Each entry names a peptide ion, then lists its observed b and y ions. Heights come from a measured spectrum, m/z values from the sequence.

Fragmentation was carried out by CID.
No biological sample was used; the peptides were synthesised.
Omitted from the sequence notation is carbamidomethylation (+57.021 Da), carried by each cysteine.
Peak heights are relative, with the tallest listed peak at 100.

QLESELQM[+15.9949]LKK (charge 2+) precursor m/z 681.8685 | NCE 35
* 242.150;8 = b2
* 275.208;8 = y2
* 332.197;3 = y5²⁺
* 371.193;10 = b3
* 388.292;8 = y3
* 453.260;5 = y7²⁺
* 496.776;13 = y8²⁺
* 535.327;18 = y4
* 561.297;18 = y9²⁺
* 587.267;8 = b5
* 608.816;21 = b10²⁺
* 617.839;23 = y10²⁺
* 663.386;100 = y5
* 776.470;23 = y6
* 828.410;5 = b7
* 905.512;8 = y7
* 975.445;3 = b8
* 992.544;36 = y8
* 1088.529;13 = b9
* 1121.587;28 = y9
* 1216.624;18 = b10
* 1234.671;5 = y10

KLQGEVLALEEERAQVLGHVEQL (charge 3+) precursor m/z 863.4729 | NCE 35
* 370.245;1 = b3
* 389.203;3 = y3
* 488.271;3 = y4
* 625.330;18 = y5
* 655.377;5 = b6
* 682.352;22 = y6
* 689.875;1 = y12²⁺
* 748.409;8 = b13²⁺
* 754.397;4 = y13²⁺
* 768.461;15 = b7
* 783.928;29 = b14²⁺
* 795.436;16 = y7
* 839.499;7 = b8
* 847.957;5 = b15²⁺
* 875.460;8 = y15²⁺
* 894.504;8 = y8
* 897.491;27 = b16²⁺
* 910.979;7 = y16²⁺
* 952.583;8 = b9
* 954.033;37 = b17²⁺
* 967.521;16 = y17²⁺
* 982.544;32 = b18²⁺
* 1017.055;8 = y18²⁺
* 1022.563;4 = y9
* 1051.074;84 = b19²⁺
* 1081.625;11 = b10
* 1093.600;5 = y10
* 1100.608;49 = b20²⁺
* 1110.087;26 = y20²⁺
* 1165.129;100 = b21²⁺
* 1174.116;47 = y21²⁺
* 1210.668;8 = b11
* 1229.158;1 = b22²⁺
* 1230.658;63 = y22²⁺
* 1249.701;3 = y11
* 1339.710;3 = b12
* 1378.744;3 = y12
* 1507.786;1 = y13

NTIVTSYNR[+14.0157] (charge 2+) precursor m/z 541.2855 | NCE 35
* 189.135;2 = y1
* 216.098;17 = b2
* 303.178;5 = y2
* 329.182;34 = b3
* 428.250;33 = b4
* 433.740;3 = y7²⁺
* 466.241;13 = y3
* 484.264;2 = y8²⁺
* 529.298;9 = b5
* 553.273;19 = y4
* 616.330;4 = b6
* 654.321;63 = y5
* 753.389;100 = y6
* 779.393;2 = b7
* 866.473;39 = y7
* 893.436;1 = b8

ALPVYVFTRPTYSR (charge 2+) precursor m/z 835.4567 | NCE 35
* 282.181;1 = b3
* 381.250;1 = b4
* 514.270;2 = y8²⁺
* 544.313;4 = b5
* 563.804;3 = y9²⁺
* 623.315;3 = y5
* 643.381;4 = b6
* 645.336;7 = y10²⁺
* 694.870;1 = y11²⁺
* 743.396;100 = y12²⁺
* 779.416;13 = y6
* 790.450;3 = b7
* 799.938;4 = y13²⁺
* 880.464;6 = y7
* 891.497;1 = b8
* 1027.532;11 = y8
* 1126.600;6 = y9
* 1289.664;4 = y10
* 1485.785;1 = y12
* 1495.794;7 = b13